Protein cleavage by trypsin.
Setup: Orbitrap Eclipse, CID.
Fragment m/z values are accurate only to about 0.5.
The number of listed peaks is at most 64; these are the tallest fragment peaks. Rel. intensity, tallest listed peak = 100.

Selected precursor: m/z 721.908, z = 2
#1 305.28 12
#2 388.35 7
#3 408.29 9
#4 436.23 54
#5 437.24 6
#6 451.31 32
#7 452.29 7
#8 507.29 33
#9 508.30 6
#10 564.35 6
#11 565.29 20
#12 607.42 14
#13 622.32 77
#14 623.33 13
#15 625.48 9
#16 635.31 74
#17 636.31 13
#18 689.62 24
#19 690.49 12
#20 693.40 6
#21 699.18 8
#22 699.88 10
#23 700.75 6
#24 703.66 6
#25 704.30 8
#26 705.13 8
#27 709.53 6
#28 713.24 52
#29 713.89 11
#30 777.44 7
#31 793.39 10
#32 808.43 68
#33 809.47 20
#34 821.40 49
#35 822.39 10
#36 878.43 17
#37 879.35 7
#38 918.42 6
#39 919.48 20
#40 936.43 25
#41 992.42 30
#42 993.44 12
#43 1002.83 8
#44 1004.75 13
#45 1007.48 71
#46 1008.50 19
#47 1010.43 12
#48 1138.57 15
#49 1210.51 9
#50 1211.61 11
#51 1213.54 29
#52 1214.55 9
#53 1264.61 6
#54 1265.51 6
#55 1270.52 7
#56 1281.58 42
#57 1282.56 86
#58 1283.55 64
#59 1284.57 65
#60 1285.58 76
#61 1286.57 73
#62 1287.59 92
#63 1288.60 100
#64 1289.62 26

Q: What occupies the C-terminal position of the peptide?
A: Lysine, symbol K.

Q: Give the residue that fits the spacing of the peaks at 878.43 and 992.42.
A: Observed difference: 113.99. Matching residue: asparagine (N). Residue mass: 114.04.

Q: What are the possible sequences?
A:
#1 [TMTpro]-MAQWGNK[TMTpro] (almost certain, 99%)

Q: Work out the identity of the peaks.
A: 408.29 [a1], 436.23 [b1], 437.24 [b1 M+1], 451.31 [y1], 452.29 [y1 M+1], 507.29 [b2], 508.30 [b2 M+1], 565.29 [y2], 607.42 [a3], 622.32 [y3], 623.33 [y3 M+1], 635.31 [b3], 636.31 [b3 M+1], 713.24 [parent-H2O²⁺], 713.89 [parent-NH3²⁺], 793.39 [a4], 808.43 [y4], 809.47 [y4 M+1], 821.40 [b4], 822.39 [b4 M+1], 878.43 [b5], 879.35 [b5 M+1], 918.42 [y5-H2O], 919.48 [y5-NH3], 936.43 [y5], 992.42 [b6], 993.44 [b6 M+1], 1007.48 [y6], 1008.50 [y6 M+1]

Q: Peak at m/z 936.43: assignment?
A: m/z 936.43 corresponds to y5, i.e. the last 5 residues (QWGNK), charge 1+.

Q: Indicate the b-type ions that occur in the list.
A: b1, b2, b3, b4, b5 and b6.

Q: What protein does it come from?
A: Glutathione S-transferase Mu 3 (GSTM3, P21266), residues 216 to 222.